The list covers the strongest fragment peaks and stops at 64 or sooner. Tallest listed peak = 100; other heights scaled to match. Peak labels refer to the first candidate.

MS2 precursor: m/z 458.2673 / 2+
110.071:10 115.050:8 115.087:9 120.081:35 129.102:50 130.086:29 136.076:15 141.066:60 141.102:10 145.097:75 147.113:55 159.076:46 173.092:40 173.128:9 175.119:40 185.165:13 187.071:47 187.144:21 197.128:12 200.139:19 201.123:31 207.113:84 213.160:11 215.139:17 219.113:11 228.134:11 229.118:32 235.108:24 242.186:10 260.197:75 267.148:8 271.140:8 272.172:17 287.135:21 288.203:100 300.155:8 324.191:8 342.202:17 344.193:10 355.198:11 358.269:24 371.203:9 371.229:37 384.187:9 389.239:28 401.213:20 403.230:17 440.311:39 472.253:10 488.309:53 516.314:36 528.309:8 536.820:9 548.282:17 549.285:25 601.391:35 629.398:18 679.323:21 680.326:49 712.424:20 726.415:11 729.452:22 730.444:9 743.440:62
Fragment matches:
- 175.12: y1 +R
- 288.20: y2 +L
- 403.23: y3 +D
- 516.31: y4 +L
- 629.40: y5 +I
- 743.44: y6 +N
- 173.09: b2 +TA
- 287.14: b3 +N
- 726.42: y6-NH3
- 145.10: a2
- 342.20: ILD internal
Suggested sequence: TANILDLR (prob. 0.99)
Molecular formula: C39H70N12O13
Intensity explained: 26%
Bond coverage: 6 of 7
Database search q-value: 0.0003
Source protein: Uncharacterized conserved protein (A0A0F7SLR1)
Protein's organism: Phaffia rhodozyma
Precursor neutral mass: 914.520 Da
Order not fixed by the main ion series: T1-A2

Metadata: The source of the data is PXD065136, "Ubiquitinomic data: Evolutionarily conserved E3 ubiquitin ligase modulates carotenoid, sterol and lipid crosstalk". Sample organism: Phaffia rhodozyma. Sample details: strain: CBS 6938; material: cells; time: 12 h culture; extract: K-ε-GG ubiquitin remnant peptide enrichment. Digest: trypsin. For these measurements the instrument was Q Exactive HF-X and fragmentation was done by HCD.